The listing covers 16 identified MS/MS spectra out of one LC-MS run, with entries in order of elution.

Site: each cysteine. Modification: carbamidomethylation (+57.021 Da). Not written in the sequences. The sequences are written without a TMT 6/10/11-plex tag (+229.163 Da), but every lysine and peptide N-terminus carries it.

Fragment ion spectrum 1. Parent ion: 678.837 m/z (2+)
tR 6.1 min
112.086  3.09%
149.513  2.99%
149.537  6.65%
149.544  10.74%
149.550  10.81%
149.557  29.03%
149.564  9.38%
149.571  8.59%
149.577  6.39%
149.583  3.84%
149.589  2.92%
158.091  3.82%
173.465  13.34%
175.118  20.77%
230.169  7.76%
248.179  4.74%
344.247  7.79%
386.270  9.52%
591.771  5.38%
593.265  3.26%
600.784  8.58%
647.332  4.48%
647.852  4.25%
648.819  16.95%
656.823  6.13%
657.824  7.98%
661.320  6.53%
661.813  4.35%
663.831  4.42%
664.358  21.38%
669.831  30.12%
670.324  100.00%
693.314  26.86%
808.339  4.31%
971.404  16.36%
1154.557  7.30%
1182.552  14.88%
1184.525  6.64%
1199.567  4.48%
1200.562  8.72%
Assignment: RYDSTSGGER
Conf.: 90%
Share of listed intensity explained: 57% | Cleavages seen: 4 of 9 | Protein's organism: Chaetomium thermophilum
Peak annotations:
112.086	R-NH3 immonium
158.091	y1-NH3
175.118	y1
230.169	intact tag
386.270	b1
647.332	b3-NH3
664.358	b3
669.831	p-H2O 2+
670.324	p-NH3 2+
693.314	y7
808.339	y8
971.404	y9
1154.557	a9
1182.552	b9

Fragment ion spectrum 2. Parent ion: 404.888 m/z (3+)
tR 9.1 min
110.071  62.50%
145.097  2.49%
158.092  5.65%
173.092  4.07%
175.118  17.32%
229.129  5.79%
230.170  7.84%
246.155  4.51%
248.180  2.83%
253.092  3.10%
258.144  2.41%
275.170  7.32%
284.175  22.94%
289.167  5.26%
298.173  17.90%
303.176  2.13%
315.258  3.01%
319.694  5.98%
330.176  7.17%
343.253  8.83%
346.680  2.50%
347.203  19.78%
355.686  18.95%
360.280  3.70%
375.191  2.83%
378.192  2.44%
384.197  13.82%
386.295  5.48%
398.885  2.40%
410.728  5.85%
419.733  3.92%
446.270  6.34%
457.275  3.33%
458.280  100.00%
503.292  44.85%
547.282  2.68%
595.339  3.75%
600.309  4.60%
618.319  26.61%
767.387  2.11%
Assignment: LDHDGVTAR
Conf.: 99%
Share of listed intensity explained: 86% | Cleavages seen: 8 of 8 | Protein's organism: Chaetomium thermophilum
Peak annotations:
110.071	H immonium
145.097	int(TA-CO)
158.092	y1-NH3
173.092	int(TA)
175.118	y1
229.129	y2-NH3
230.170	intact tag
246.155	y2
253.092	int(DH)
258.144	int(GVT)
289.167	b3-H2O 2+
298.173	b3 2+
315.258	a1
330.176	y3-NH3
343.253	b1
346.680	b4-H2O 2+
347.203	y3
355.686	b4 2+
375.191	b5-H2O 2+
378.192	y7 2+
384.197	b5 2+
398.885	p-H2O 3+
446.270	y4
458.280	b2
503.292	y5
595.339	b3
600.309	y6-H2O
618.319	y6
767.387	b5

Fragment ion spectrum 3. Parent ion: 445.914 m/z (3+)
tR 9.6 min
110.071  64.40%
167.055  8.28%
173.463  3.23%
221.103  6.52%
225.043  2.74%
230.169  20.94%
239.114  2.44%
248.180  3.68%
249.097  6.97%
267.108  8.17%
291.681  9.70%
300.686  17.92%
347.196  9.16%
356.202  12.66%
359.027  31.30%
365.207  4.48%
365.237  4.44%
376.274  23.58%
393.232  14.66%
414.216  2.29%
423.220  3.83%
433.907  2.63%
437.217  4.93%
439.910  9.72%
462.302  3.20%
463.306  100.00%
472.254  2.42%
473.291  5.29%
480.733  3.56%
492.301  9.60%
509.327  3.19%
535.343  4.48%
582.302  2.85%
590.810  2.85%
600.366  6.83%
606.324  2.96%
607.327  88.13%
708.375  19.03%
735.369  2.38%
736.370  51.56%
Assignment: YVDEHSK
Conf.: 99%
Share of listed intensity explained: 83% | Cleavages seen: 6 of 6 | Protein's organism: Chaetomium thermophilum
Peak annotations:
110.071	H immonium
230.169	intact tag
239.114	int(EH-CO)
249.097	int(EH-H2O)
267.108	int(EH)
291.681	y3-H2O 2+
300.686	y3 2+
356.202	y4-H2O 2+
365.207	y4 2+
365.237	a1
376.274	y1
393.232	b1
437.217	b5 2+
439.910	p-H2O 3+
463.306	y2
472.254	y6 2+
480.733	b6 2+
492.301	b2
600.366	y3
607.327	b3
708.375	a4
736.370	b4

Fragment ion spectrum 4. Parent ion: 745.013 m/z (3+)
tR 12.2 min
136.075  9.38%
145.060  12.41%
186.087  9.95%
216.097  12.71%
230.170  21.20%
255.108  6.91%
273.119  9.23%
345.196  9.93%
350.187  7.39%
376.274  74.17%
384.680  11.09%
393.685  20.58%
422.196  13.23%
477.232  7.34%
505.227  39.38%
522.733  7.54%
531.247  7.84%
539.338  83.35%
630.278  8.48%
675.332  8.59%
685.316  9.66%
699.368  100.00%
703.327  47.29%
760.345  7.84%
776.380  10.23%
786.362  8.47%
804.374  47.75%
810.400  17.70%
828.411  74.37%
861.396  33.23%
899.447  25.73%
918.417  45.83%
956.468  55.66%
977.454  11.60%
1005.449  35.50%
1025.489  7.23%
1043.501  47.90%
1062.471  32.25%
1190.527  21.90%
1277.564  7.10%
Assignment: DCPTTGGSGQSGAECYK
Conf.: 99%
Share of listed intensity explained: 93% | Cleavages seen: 15 of 16 | Protein's organism: Chaetomium thermophilum
Peak annotations:
136.075	Y immonium
145.060	int(GS)
186.087	int(GQ)
216.097	int(QS)
230.170	intact tag
255.108	int(SGQ-H2O)
273.119	int(SGQ)
345.196	b1
350.187	y3 2+
376.274	y1
477.232	a2
505.227	b2
539.338	y2
630.278	y16 3+
675.332	a4
685.316	b4-H2O
699.368	y3
703.327	b4
776.380	a5
786.362	b5-H2O
804.374	b5
810.400	y4-H2O
828.411	y4
861.396	b6
899.447	y5
918.417	b7
956.468	y6
977.454	a8
1005.449	b8
1025.489	y7-H2O
1043.501	y7
1062.471	b9
1190.527	b10
1277.564	b11

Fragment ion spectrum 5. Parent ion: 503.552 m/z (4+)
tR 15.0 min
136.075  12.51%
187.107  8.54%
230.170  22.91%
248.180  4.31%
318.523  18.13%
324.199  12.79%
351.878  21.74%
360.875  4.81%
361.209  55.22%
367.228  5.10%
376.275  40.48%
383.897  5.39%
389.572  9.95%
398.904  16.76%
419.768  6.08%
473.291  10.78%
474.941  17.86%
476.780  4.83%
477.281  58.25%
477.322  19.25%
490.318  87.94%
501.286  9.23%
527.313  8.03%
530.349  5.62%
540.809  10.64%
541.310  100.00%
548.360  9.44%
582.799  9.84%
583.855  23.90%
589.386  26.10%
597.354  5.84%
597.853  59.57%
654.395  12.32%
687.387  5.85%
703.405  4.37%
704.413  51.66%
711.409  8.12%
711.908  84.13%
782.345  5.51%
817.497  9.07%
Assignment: HNKDQLLDVNK
Conf.: 99%
Share of listed intensity explained: 77% | Cleavages seen: 9 of 10 | Protein's organism: Chaetomium thermophilum
Peak annotations:
230.170	intact tag
318.523	b4 3+
361.209	b5 3+
367.228	b1
376.275	y1
398.904	b6 3+
419.768	b3 2+
473.291	y2-NH3
474.941	b8 3+
477.281	b4 2+
490.318	y2
541.310	b5 2+
589.386	y3
597.853	b6 2+
654.395	b7 2+
687.387	y4-NH3
704.413	y4
711.908	b8 2+
817.497	y5

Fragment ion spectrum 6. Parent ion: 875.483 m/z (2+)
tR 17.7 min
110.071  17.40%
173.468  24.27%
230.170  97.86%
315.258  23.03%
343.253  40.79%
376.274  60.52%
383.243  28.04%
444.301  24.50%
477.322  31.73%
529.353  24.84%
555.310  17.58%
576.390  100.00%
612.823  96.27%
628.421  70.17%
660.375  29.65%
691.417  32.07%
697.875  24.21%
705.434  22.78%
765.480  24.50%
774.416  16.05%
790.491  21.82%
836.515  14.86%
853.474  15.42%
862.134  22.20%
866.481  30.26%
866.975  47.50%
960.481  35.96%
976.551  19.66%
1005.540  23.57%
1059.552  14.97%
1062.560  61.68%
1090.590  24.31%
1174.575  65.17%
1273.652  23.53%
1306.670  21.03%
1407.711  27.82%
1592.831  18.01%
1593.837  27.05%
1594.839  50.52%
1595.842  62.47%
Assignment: LTSENGEVDVTK
Conf.: 99%
Share of listed intensity explained: 55% | Cleavages seen: 9 of 11 | Protein's organism: Chaetomium thermophilum
Peak annotations:
230.170	intact tag
315.258	a1
343.253	b1
376.274	y1
444.301	b2
477.322	y2
576.390	y3
660.375	b4
691.417	y4
774.416	b5
790.491	y5
866.481	p-H2O 2+
866.975	p-NH3 2+
960.481	b7
976.551	y7
1059.552	b8
1090.590	y8
1174.575	b9
1273.652	b10
1306.670	y10
1407.711	y11

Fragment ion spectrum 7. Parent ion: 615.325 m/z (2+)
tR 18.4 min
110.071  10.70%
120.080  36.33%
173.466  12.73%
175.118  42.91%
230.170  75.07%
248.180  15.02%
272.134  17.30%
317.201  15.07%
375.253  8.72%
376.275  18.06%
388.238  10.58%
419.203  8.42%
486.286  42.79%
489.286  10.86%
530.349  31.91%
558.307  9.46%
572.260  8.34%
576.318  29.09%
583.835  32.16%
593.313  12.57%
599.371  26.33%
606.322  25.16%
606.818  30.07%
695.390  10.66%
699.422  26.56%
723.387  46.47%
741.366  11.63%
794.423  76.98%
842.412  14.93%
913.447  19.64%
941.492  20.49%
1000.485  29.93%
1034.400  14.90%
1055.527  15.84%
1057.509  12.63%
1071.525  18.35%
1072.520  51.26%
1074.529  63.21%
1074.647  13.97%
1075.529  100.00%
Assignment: SATSFAFNR
Conf.: 99%
Share of listed intensity explained: 49% | Cleavages seen: 8 of 8 | Protein's organism: Chaetomium thermophilum
Peak annotations:
120.080	F immonium
175.118	y1
230.170	intact tag
272.134	y2-NH3
317.201	b1
388.238	b2
419.203	y3-NH3
489.286	b3
558.307	b4-H2O
576.318	b4
606.322	p-H2O 2+
606.818	p-NH3 2+
695.390	a5
723.387	b5
741.366	y6
794.423	b6
842.412	y7
913.447	y8
941.492	b7
1055.527	b8

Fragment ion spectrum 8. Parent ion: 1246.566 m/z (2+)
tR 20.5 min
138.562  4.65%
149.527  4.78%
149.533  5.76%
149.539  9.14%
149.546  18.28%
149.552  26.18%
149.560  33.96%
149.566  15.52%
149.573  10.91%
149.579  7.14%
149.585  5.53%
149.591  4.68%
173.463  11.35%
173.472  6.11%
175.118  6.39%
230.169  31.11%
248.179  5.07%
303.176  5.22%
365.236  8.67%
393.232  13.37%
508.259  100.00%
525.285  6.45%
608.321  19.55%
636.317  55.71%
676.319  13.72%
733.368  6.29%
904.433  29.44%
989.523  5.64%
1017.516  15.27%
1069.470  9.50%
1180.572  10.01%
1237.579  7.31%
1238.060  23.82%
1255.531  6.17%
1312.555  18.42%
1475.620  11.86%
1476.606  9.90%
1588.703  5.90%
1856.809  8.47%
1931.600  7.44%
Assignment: YDQPGNIYGGETYEMNQAGR
Conf.: 99%
Share of listed intensity explained: 67% | Cleavages seen: 12 of 19 | Protein's organism: Chaetomium thermophilum
Peak annotations:
175.118	y1
230.169	intact tag
303.176	y3
365.236	a1
393.232	b1
508.259	b2
608.321	a3
636.317	b3
676.319	y6
733.368	b4
904.433	b6
989.523	a7
1017.516	b7
1069.470	y9
1180.572	b8
1238.060	p-NH3 2+
1255.531	y11
1312.555	y12
1475.620	y13
1588.703	y14
1856.809	y17

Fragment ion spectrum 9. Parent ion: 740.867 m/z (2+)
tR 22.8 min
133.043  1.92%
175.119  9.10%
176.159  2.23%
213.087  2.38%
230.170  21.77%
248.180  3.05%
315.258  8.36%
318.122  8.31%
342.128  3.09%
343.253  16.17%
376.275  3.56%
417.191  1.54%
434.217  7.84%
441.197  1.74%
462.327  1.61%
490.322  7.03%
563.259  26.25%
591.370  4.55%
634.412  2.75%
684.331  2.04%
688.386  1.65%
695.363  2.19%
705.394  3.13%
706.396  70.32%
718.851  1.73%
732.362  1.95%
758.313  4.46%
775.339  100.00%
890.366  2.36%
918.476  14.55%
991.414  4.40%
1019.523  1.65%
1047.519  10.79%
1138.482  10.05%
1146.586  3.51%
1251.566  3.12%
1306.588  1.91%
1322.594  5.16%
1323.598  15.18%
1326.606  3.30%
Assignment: LFTDPDEVCR
Conf.: 99%
Share of listed intensity explained: 87% | Cleavages seen: 8 of 9 | Protein's organism: Chaetomium thermophilum
Peak annotations:
133.043	C(cam) immonium
175.119	y1
213.087	int(DP)
230.170	intact tag
315.258	a1
318.122	y2-NH3
342.128	int(PDE)
343.253	b1
417.191	y3-NH3
434.217	y3
441.197	int(PDEV)
462.327	a2
490.322	b2
563.259	y4
591.370	b3
688.386	b4-H2O
706.396	b4
758.313	y6-NH3
775.339	y6
890.366	y7
918.476	b6
991.414	y8
1019.523	a7
1047.519	b7
1138.482	y9
1146.586	b8

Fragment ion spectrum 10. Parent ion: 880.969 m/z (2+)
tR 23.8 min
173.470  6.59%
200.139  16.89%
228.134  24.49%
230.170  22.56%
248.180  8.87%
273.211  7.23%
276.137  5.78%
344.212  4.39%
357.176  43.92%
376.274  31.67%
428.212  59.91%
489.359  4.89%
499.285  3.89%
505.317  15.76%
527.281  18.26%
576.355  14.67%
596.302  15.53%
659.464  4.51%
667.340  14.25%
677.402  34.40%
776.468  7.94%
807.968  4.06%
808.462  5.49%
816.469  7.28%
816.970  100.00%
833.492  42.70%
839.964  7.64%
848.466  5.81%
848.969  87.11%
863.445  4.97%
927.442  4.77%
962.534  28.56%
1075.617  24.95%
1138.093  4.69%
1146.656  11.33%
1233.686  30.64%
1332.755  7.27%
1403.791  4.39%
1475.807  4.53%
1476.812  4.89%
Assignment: NTM[+15.9949]SEFM[+15.9949]GLIK
Conf.: 90%
Share of listed intensity explained: 20% | Cleavages seen: 4 of 10 | Protein's organism: Chaetomium thermophilum
Peak annotations:
230.170	intact tag
344.212	b1
376.274	y1
489.359	y2
659.464	y4
848.969	p-CH4SO 2+

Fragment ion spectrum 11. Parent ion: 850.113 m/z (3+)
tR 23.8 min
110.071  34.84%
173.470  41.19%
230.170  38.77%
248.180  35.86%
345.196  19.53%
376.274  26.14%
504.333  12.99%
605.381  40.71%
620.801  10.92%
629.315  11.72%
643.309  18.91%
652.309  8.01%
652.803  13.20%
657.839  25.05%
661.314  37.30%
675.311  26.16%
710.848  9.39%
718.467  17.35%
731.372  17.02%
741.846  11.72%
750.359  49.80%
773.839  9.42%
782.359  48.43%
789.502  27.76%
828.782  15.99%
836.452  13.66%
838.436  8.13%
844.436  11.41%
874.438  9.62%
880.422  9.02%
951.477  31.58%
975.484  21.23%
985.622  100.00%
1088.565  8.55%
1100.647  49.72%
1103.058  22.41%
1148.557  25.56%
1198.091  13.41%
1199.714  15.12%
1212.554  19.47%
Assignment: LCYGLDM[+15.9949]NHVDPVAITQK
Conf.: 99%
Share of listed intensity explained: 59% | Cleavages seen: 11 of 17 | Protein's organism: Chaetomium thermophilum
Peak annotations:
110.071	H immonium
230.170	intact tag
376.274	y1
504.333	y2
605.381	y3
675.311	b9 2+
718.467	y4
773.839	b11-NH3 2+
782.359	b11 2+
789.502	y5
828.782	p-CH4SO 3+
836.452	b5
844.436	p-NH3 3+
880.422	b13 2+
951.477	b6
985.622	y7
1100.647	y8
1148.557	b8-CH4SO
1199.714	y9
1212.554	b8

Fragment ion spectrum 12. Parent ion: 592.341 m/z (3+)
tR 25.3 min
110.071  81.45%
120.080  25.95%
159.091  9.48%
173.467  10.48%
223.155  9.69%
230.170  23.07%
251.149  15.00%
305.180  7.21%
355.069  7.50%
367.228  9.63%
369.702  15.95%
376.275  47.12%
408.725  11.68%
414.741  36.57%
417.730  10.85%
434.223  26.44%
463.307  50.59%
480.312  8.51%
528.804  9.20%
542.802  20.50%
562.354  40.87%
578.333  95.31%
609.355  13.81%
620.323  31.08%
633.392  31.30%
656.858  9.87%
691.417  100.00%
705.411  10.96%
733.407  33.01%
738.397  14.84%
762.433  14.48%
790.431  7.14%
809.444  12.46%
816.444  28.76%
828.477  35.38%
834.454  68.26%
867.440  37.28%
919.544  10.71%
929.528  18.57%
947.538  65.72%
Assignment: EGFGITLHLDSK
Conf.: 99%
Share of listed intensity explained: 73% | Cleavages seen: 8 of 11 | Protein's organism: Chaetomium thermophilum
Peak annotations:
110.071	H immonium
120.080	F immonium
223.155	y2-H2O 2+
230.170	intact tag
251.149	int(LH)
376.275	y1
414.741	y5 2+
463.307	y2
542.802	b8 2+
578.333	y3
620.323	b4
656.858	b10 2+
691.417	y4
705.411	a5
733.407	b5
816.444	b6-H2O
828.477	y5
834.454	b6
919.544	a7
929.528	b7-H2O
947.538	b7

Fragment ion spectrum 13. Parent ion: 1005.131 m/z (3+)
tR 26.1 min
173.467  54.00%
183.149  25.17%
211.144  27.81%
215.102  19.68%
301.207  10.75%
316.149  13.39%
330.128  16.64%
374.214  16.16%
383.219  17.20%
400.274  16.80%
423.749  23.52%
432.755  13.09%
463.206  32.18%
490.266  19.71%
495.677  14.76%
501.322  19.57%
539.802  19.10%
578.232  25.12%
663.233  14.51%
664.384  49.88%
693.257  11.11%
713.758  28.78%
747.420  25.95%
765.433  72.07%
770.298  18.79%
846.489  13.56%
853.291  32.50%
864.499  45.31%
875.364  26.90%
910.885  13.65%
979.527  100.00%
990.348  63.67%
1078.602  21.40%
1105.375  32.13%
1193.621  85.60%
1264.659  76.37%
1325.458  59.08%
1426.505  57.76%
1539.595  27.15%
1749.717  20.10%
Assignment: AVTYTVDVDAPILTGYDHCDDCQR
Conf.: 99%
Share of listed intensity explained: 87% | Cleavages seen: 19 of 23 | Protein's organism: Chaetomium thermophilum
Peak annotations:
183.149	int(PI-CO)
211.144	int(PI)
215.102	int(VD)
301.207	b1
316.149	int(TVD)
330.128	int(DVD)
400.274	b2
463.206	y3
495.677	y7 2+
501.322	b3
578.232	y4
663.233	y10 2+
664.384	b4
693.257	y5
713.758	y11 2+
747.420	b5-H2O
765.433	b5
770.298	y12 2+
846.489	b6-H2O
853.291	y6
864.499	b6
875.364	y14 2+
910.885	y15 2+
979.527	b7
990.348	y7
1078.602	b8
1105.375	y8
1193.621	b9
1264.659	b10
1325.458	y10
1426.505	y11
1539.595	y12
1749.717	y14

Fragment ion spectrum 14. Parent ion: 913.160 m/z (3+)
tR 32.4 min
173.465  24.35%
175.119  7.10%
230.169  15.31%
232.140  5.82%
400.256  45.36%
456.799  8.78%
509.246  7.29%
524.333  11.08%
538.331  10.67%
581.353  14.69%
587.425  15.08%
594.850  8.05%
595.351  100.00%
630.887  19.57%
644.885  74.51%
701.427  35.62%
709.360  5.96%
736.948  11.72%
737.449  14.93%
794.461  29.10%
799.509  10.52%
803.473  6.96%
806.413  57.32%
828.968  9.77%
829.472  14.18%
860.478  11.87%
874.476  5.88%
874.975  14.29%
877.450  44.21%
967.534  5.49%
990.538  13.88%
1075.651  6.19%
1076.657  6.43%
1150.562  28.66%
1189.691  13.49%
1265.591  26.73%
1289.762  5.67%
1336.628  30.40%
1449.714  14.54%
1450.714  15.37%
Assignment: KPDLYNVLADCIAPSIYGNR
Conf.: 99%
Share of listed intensity explained: 81% | Cleavages seen: 15 of 19 | Protein's organism: Chaetomium thermophilum
Peak annotations:
175.119	y1
230.169	intact tag
400.256	b3 2+
456.799	b4 2+
509.246	y4
538.331	b5 2+
587.425	b1
595.351	b6 2+
644.885	b7 2+
701.427	b8 2+
709.360	y6
736.948	b9 2+
737.449	b9 2+ 13C
794.461	b10 2+
799.509	b3
806.413	y7
874.476	b11 2+
877.450	y8
990.538	y9
1075.651	b5
1076.657	b5 13C
1150.562	y10
1189.691	b6
1265.591	y11
1336.628	y12
1449.714	y13
1450.714	y13 13C

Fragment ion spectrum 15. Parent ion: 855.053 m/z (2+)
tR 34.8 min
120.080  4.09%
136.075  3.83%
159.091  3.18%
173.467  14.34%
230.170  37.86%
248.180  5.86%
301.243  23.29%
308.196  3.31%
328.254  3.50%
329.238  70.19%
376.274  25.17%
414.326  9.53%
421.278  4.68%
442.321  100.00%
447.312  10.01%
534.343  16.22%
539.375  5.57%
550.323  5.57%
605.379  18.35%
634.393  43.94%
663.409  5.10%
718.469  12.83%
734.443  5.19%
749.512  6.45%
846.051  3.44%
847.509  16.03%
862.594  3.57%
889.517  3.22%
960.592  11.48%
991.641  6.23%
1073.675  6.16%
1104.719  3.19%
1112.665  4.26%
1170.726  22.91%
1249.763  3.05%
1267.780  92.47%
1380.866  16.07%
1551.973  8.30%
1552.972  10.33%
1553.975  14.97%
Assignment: VLPPLLELASAK
Conf.: 99%
Share of listed intensity explained: 88% | Cleavages seen: 11 of 11 | Protein's organism: Chaetomium thermophilum
Peak annotations:
230.170	intact tag
301.243	a1
308.196	int(LPP)
329.238	b1
376.274	y1
414.326	a2
421.278	int(LPPL)
442.321	b2
447.312	y2
534.343	y3
539.375	b3
550.323	int(PPLLE)
605.379	y4
634.393	y10 2+
663.409	int(PPLLEL)
718.469	y5
749.512	b5
846.051	p-H2O 2+
847.509	y6
862.594	b6
960.592	y7
991.641	b7
1073.675	y8
1104.719	b8
1170.726	y9
1249.763	y10-H2O
1267.780	y10
1380.866	y11

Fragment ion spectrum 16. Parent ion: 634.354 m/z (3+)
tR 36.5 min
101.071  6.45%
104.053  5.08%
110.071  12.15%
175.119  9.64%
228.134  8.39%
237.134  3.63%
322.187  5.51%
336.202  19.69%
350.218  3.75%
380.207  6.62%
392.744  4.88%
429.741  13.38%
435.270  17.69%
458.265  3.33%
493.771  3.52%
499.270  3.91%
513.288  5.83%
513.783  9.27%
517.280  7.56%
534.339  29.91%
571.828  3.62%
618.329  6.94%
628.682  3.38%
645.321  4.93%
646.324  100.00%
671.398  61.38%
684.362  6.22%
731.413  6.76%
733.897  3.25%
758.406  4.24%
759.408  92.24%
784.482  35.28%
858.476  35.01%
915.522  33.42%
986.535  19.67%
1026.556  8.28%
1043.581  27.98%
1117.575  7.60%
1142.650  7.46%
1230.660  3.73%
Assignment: EASEIVQMLHVLFR
Conf.: 99%
Share of listed intensity explained: 94% | Cleavages seen: 11 of 13 | Protein's organism: Chaetomium thermophilum
Peak annotations:
101.071	Q immonium
104.053	M immonium
110.071	H immonium
175.119	y1
228.134	int(VQ)
237.134	int(HV)
322.187	y2
336.202	y5 2+
350.218	int(LHV)
392.744	y6 2+
435.270	y3
458.265	y7 2+
499.270	b3-H2O
513.783	y8-NH3 2+
517.280	b3
534.339	y4
571.828	y9 2+
618.329	a4
628.682	p-NH3 3+
646.324	b4
671.398	y5
684.362	b10 2+
731.413	a5
733.897	b11 2+
759.408	b5
784.482	y6
858.476	b6
915.522	y7
986.535	b7
1026.556	y8-NH3
1043.581	y8
1117.575	b8
1142.650	y9
1230.660	b9

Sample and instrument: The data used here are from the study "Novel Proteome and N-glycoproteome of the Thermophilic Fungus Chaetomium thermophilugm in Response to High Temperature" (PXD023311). Source species: Thermochaetoides thermophila. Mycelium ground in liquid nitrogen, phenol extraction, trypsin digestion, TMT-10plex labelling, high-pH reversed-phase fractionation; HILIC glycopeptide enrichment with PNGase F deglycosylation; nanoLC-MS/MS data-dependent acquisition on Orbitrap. The enzyme used for digestion was trypsin. Setup: Q Exactive Plus, HCD.